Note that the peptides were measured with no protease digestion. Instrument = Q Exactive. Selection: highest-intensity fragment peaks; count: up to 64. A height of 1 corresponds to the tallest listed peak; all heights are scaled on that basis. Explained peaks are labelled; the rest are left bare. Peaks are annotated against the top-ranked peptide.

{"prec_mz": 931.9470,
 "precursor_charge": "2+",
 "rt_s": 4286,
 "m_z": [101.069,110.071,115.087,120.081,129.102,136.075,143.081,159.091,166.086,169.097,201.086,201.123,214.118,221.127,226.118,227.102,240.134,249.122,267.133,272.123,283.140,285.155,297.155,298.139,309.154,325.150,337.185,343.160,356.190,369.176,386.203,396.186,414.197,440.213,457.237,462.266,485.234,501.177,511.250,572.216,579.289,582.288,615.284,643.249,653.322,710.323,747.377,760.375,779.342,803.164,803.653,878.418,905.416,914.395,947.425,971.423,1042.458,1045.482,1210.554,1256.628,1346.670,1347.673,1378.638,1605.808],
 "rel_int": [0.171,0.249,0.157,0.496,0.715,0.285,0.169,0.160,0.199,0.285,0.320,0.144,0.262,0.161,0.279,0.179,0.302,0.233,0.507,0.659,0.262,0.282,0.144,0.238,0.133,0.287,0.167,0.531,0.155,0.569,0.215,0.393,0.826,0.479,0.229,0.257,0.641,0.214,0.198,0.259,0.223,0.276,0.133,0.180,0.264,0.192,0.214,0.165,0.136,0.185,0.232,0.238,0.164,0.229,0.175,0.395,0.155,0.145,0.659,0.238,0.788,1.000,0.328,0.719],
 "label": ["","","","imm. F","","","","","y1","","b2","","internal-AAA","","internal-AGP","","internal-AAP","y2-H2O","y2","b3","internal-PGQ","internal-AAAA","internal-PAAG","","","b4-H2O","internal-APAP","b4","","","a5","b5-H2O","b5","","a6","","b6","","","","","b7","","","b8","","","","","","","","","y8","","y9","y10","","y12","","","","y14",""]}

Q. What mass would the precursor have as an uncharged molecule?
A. 1861.879 Da = 2 × (m/z − 1.00728).

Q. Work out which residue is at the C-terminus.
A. Phenylalanine (F)

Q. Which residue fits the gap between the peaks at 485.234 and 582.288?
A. The step is 97.054; proline (P) has residue mass 97.053 and matches it.

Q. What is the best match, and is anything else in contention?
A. AEAAAAPAPAAGPGQMSFTF
Match confidence: 0.90

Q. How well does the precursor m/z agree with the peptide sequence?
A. Computed m/z 931.9407, giving +6.7 ppm error.

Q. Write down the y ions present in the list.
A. y1, y2, y8, y9, y10, y12 and y14.